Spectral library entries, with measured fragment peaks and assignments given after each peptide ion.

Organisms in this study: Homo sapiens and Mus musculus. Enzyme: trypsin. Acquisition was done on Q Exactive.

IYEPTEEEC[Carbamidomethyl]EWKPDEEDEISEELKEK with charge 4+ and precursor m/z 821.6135
mz=2878.247 int=100 y23
mz=249.159 int=81 a2
mz=730.420 int=62
mz=900.526 int=54
mz=1689.775 int=52 y14
mz=277.154 int=42 b2
mz=136.076 int=40 imm Y
mz=617.338 int=34
mz=1064.592 int=34
mz=489.278 int=28
mz=862.451 int=27 y7
mz=376.193 int=27
mz=2880.205 int=24 b23
mz=1178.616 int=17
mz=1817.867 int=17 y15
mz=217.082 int=15 SE internal
mz=1063.585 int=14
mz=2781.189 int=13 y22
mz=2990.296 int=12 b24-H2O
mz=1440.127 int=11
mz=1279.665 int=11
mz=274.103 int=10
mz=129.102 int=10 y1-H2O
mz=843.508 int=10
mz=343.124 int=9
mz=262.151 int=9
mz=361.135 int=9
mz=2551.119 int=9 y20
mz=293.113 int=9 YE internal
mz=577.210 int=8
mz=541.189 int=7
mz=406.197 int=7 b3
mz=2681.149 int=6
mz=310.140 int=6
mz=342.132 int=6 PDE internal
mz=517.333 int=6 y4
mz=426.161 int=6
mz=559.201 int=6
mz=910.401 int=6
mz=175.119 int=6
mz=231.097 int=6 TE internal
mz=265.118 int=6 YE-CO internal
mz=722.264 int=6
mz=2293.016 int=5 y18
mz=317.176 int=5
mz=325.115 int=5
mz=975.541 int=5 y8
mz=893.380 int=5
mz=171.076 int=5
mz=199.109 int=5 PT internal
mz=775.426 int=5 y6
mz=276.156 int=5 y2
mz=444.173 int=5
mz=171.113 int=4 PT-CO internal
mz=457.196 int=4 EPTE internal
mz=189.087 int=4 SE-CO internal
mz=1211.532 int=4 y19++
mz=181.097 int=4 PT-H2O internal
mz=568.221 int=4
mz=697.268 int=4
mz=813.886 int=4
mz=2421.034 int=4
mz=954.421 int=4
mz=315.182 int=4 y5-NH3++
ID confidence: near certain, 99%